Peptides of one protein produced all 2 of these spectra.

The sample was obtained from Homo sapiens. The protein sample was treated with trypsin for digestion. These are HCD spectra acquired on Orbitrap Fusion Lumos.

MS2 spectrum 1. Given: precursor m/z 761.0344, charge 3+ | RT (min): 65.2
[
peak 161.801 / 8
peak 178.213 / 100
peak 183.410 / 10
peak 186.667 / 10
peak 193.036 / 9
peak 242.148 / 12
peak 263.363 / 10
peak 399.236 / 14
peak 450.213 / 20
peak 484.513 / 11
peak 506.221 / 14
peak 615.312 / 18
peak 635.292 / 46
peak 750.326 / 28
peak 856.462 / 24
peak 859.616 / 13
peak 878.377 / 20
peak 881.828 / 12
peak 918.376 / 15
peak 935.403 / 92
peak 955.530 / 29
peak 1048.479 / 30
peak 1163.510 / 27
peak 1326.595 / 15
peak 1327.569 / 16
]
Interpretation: SEK[GG]GVIQVYDLGQDGQGMSR
P(correct): 0.99
Peaks accounted for: 399.236 internal K[GG]GV; 450.213 y4; 615.312 b5; 635.292 y6; 750.326 y7; 856.462 b7; 878.377 y8; 918.376 y9-NH3; 935.403 y9; 955.530 b8; 1048.479 y10; 1163.510 y11; 1326.595 y12

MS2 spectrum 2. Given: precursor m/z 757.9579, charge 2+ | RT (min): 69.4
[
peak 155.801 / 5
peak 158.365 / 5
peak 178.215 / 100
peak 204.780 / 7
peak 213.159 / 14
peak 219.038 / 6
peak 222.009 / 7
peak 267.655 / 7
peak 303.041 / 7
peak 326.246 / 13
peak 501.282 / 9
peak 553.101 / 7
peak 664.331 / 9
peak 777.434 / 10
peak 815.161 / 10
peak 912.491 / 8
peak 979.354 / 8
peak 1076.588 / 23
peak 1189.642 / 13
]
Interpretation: IVLLGK[GG]IYAGTPR
P(correct): 0.99
Peaks accounted for: 213.159 b2; 326.246 b3; 501.282 y5; 664.331 y6; 777.434 y7; 1076.588 y9

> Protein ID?
Nuclear pore complex protein Nup155 (NUP155, O75694).

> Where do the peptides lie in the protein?
SEKGVIQVYDLGQDGQGMSR (295-314), IVLLGKIYAGTPR (1248-1260).

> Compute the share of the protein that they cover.
33 of 1391 residues; coverage 2%.